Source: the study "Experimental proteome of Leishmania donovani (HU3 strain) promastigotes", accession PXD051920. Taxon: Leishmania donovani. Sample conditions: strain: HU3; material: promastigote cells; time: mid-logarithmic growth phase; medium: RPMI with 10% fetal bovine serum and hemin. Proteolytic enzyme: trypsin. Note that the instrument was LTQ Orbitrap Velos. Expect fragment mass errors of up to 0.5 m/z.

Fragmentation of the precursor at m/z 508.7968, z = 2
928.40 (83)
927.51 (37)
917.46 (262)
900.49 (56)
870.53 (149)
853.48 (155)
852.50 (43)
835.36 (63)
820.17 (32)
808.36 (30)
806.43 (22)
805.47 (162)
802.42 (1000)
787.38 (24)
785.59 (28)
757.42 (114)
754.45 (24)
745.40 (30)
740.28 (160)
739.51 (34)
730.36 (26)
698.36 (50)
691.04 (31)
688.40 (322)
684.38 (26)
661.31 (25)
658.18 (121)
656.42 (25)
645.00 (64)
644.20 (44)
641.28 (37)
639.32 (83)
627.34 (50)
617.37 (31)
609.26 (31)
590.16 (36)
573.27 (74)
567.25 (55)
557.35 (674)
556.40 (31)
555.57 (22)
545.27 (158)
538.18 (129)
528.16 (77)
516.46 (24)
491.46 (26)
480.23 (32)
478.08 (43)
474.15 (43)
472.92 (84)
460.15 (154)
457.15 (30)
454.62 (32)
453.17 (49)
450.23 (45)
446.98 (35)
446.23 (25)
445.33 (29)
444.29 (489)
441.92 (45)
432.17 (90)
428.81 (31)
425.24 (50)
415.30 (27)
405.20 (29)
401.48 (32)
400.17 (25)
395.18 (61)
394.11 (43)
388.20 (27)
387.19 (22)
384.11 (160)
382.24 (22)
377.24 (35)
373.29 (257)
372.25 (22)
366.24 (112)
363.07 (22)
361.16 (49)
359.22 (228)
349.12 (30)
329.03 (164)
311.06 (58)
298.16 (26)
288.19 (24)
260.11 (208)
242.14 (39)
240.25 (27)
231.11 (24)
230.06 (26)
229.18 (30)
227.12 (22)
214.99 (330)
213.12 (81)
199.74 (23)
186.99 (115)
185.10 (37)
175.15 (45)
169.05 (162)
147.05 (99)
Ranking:
- VDNMLALIK [0.99]
Mods: none; Molecular formula: C45H81N11O13S; Calculated monoisotopic mass: 1015.5736 Da; Matched intensity: 59%; Order not shown by the fragments: none
Fragment annotation:
802.42 y7
557.35 y5
444.29 y4
214.99 b2
688.40 y6
917.46 y8
373.29 y3
260.11 y2
329.03 b3
740.28 b7-NH3
545.27 a5
853.48 b8-NH3
460.15 b4
870.53 b8
186.99 a2
757.42 b7
147.05 y1
432.17 a4
573.27 b5
311.06 b3-H2O
644.20 b6
852.50 b8-H2O
242.14 y2-H2O
445.33 y4 M+1